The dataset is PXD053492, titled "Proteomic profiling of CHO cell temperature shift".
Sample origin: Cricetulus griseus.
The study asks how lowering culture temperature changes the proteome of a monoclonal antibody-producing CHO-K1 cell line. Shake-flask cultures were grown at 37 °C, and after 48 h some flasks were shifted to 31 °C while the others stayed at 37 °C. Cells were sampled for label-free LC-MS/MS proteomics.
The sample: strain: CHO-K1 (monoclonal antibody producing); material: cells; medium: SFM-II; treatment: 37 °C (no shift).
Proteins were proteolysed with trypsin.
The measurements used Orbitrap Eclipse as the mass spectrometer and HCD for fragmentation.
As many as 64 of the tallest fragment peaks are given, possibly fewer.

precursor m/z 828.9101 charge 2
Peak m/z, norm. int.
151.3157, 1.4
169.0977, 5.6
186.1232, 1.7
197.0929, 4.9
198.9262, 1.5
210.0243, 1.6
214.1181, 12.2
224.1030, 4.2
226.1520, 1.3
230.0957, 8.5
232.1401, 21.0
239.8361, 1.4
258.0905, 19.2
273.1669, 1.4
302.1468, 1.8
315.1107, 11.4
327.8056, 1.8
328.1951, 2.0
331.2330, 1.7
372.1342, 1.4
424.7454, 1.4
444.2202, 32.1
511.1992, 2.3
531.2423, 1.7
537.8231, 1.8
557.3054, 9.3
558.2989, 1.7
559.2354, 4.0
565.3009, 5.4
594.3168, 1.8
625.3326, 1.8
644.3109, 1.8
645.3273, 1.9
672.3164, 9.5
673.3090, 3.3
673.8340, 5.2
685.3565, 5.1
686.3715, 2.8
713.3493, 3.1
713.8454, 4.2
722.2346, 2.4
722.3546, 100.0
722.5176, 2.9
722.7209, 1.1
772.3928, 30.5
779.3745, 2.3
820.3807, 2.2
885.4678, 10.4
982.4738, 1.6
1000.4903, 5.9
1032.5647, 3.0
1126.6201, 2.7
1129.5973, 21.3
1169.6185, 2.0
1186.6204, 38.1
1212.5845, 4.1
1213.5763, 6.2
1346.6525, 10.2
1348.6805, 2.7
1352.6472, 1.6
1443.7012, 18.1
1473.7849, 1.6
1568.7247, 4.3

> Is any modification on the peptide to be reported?
Yes. To report: carbamidomethylation on C4.

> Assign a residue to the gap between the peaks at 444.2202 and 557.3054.
Delta = 113.0852; match: leucine or isoleucine (L/I) (residue mass 113.0841).

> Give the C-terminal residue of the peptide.
Residue: arginine (R).

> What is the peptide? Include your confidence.
VNPC[Carbamidomethyl]GPFLSQLPDGR (confidence 99%)

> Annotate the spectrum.
y(2) 232.1401
y(4) 444.2202
y(5) 557.3054
y(6) 685.3565
y(7) 772.3928
y(8) 885.4678
y(10) 1129.5973
y(10) 2+ 565.3009
y(11) 1186.6204
y(12) 1346.6525
y(12) 2+ 673.8340
y(13) 1443.7012
y(13) 2+ 722.3546
y(14) 2+ 779.3745
b(2) 214.1181
y(13)-H2O 2+ 713.3493
y(13)-NH3 2+ 713.8454
b(2)-NH3 197.0929
b(5)-NH3 511.1992
a(2) 186.1232
int. PC[Carbamidomethyl]-CO 230.0957
int. PC[Carbamidomethyl] 258.0905
int. GPF 302.1468
int. PC[Carbamidomethyl]G 315.1107
int. NPC[Carbamidomethyl] 372.1342
int. PC[Carbamidomethyl]GPF 559.2354
int. PC[Carbamidomethyl]GPFL 672.3164

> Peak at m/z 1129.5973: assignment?
The peak at m/z 1129.5973 is the ion y(10), which here means the last 10 residues (PFLSQLPDGR), charge 1+.

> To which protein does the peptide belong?
Complement component receptor 1-like protein (Cr1l, A0A9J7G080), residues 295 to 309.